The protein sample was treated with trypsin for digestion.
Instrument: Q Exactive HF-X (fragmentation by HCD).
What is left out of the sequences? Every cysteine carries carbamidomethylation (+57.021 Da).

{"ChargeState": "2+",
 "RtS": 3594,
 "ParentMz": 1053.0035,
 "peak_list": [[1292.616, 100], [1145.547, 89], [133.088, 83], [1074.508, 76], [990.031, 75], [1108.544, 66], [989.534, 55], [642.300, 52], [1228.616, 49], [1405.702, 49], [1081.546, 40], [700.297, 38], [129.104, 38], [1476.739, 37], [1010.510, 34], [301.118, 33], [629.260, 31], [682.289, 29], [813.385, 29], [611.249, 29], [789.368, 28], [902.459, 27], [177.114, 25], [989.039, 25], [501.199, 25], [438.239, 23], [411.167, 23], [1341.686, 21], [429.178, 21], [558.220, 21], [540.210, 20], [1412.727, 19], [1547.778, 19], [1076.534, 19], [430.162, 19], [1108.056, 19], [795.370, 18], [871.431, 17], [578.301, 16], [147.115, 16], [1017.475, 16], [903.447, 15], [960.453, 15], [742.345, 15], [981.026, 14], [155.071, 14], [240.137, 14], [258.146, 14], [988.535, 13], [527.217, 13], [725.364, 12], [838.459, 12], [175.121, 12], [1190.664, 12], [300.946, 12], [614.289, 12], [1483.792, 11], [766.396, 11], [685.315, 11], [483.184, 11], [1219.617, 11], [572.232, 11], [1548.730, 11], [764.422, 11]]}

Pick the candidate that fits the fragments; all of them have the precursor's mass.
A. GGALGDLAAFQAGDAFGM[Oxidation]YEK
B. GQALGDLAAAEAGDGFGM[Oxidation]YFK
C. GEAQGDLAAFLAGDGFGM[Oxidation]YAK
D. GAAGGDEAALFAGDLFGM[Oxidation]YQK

D fits best. Compare the matched b and y ions: 2 for A, 2 for B, 9 for C and 18 for D.

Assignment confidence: 99%
Fragment ions: y1-H2O at 129.10, y1 at 147.12, y2-NH3 at 258.15, int AGGD at 301.12, b6-H2O at 411.17, b6 at 429.18, y3 at 438.24, b7-H2O at 540.21, b7 at 558.22, y5-CH4SO at 578.30, b8-H2O at 611.25, b8 at 629.26, y5 at 642.30, b9-H2O at 682.29, b9 at 700.30, y6 at 789.37, b10-H2O at 795.37, b10 at 813.39, y7-CH4SO at 838.46, y7 at 902.46, b11 at 960.45, y9-CH4SO at 1010.51, y8 at 1017.48, y9 at 1074.51, y10-CH4SO at 1081.55, y10 at 1145.55, y11-CH4SO at 1228.62, y11 at 1292.62, y12 at 1405.70, y13 at 1476.74, y14 at 1547.78